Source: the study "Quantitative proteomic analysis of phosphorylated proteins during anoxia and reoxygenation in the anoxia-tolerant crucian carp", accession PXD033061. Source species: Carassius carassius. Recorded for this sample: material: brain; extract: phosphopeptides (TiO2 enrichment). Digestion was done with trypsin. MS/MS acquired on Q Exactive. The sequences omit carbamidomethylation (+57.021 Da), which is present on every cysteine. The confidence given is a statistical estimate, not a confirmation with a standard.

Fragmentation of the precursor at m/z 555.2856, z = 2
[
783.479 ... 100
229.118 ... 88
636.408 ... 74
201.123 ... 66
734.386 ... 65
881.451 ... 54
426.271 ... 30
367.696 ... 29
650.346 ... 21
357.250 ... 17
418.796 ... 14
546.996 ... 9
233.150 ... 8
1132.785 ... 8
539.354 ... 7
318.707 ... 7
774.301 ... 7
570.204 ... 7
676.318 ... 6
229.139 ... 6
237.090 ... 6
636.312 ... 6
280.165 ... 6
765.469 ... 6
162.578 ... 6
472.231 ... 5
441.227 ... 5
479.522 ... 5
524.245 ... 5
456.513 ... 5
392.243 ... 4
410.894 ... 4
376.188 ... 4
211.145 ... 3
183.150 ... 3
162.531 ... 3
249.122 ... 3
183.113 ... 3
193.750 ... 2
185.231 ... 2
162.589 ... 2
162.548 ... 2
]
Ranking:
#1 VEFPLS(+79.97)PLK (99%)
Monoisotopic mass: 1108.5570 Da
Error: -0.3 ppm
Share of listed intensity explained: 79%
Cleavages seen: 4 of 8
Peak identities:
[
783.479 ... 100 [y7-H3PO4]
229.118 ... 88 [b2]
636.408 ... 74 [y6-H3PO4]
201.123 ... 66 [a2]
734.386 ... 65 [y6]
881.451 ... 54 [y7]
426.271 ... 30 [y4-H3PO4]
367.696 ... 29 [y6++]
650.346 ... 21 [unknown]
357.250 ... 17 [y3]
418.796 ... 14 [unknown]
546.996 ... 9 [unknown]
233.150 ... 8 [unknown]
1132.785 ... 8 [unknown]
539.354 ... 7 [y5-H3PO4]
318.707 ... 7 [y6-H3PO4++]
774.301 ... 7 [unknown]
570.204 ... 7 [unknown]
676.318 ... 6 [unknown]
229.139 ... 6 [unknown]
237.090 ... 6 [unknown]
636.312 ... 6 [unknown]
280.165 ... 6 [unknown]
765.469 ... 6 [unknown]
162.578 ... 6 [unknown]
472.231 ... 5 [unknown]
441.227 ... 5 [y7++]
479.522 ... 5 [unknown]
524.245 ... 5 [y4]
456.513 ... 5 [unknown]
392.243 ... 4 [y7-H3PO4++]
410.894 ... 4 [unknown]
376.188 ... 4 [b3]
211.145 ... 3 [internal PL]
183.150 ... 3 [internal PL-CO]
162.531 ... 3 [unknown]
249.122 ... 3 [unknown]
183.113 ... 3 [unknown]
193.750 ... 2 [unknown]
185.231 ... 2 [unknown]
162.589 ... 2 [unknown]
162.548 ... 2 [unknown]
]